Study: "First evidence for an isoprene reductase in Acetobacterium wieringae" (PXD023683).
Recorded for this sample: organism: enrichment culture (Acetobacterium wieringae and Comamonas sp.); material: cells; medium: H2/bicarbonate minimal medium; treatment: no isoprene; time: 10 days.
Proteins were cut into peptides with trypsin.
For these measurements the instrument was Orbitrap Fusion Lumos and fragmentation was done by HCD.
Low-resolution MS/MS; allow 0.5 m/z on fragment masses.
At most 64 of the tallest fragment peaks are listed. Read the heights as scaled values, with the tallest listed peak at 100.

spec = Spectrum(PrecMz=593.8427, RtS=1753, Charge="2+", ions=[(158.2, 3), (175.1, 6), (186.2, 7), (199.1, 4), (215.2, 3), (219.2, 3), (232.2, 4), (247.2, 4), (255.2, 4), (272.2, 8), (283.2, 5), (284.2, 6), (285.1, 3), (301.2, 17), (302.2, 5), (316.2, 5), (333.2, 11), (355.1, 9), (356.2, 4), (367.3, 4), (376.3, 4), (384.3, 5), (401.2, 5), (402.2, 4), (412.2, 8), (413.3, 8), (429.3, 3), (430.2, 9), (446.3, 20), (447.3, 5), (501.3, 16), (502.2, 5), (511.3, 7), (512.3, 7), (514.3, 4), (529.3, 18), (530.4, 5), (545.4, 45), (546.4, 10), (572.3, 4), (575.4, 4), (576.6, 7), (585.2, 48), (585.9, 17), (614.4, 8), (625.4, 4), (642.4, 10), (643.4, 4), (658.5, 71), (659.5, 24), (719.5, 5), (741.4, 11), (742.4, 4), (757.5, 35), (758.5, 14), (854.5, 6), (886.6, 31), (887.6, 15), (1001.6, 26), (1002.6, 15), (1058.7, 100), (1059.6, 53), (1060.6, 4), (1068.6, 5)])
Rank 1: KGDEVIVLTGR (99%)
Mods: none
Formula: C51H91N15O17
Cleavages seen: 10 of 10
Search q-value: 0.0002
Neutral mass: 1185.671 Da
Residues the ladder does not order: none
Identified fragments: 175.1 (y1); 232.2 (y2); 333.2 (y3); 446.3 (y4); 545.4 (y5); 658.5 (y6); 757.5 (y7); 886.6 (y8); 1001.6 (y9); 1058.7 (y10); 186.2 (b2); 301.2 (b3); 430.2 (b4); 529.3 (b5); 642.4 (b6); 741.4 (b7); 854.5 (b8); 215.2 (y2-NH3); 316.2 (y3-NH3); 429.3 (y4-NH3); 283.2 (b3-H2O); 284.2 (b3-NH3); 412.2 (b4-H2O); 413.3 (b4-NH3); 511.3 (b5-H2O); 512.3 (b5-NH3); 625.4 (b6-NH3); 614.4 (a6); 501.3 (y9++ or a5); 585.2 (parent-H2O++); 447.3 (y4 isotope); 530.4 (b5 isotope); 546.4 (y5 isotope); 643.4 (b6 isotope); 659.5 (y6 isotope); 742.4 (b7 isotope); 758.5 (y7 isotope); 887.6 (y8 isotope); 1002.6 (y9 isotope); 1059.6 (y10 isotope)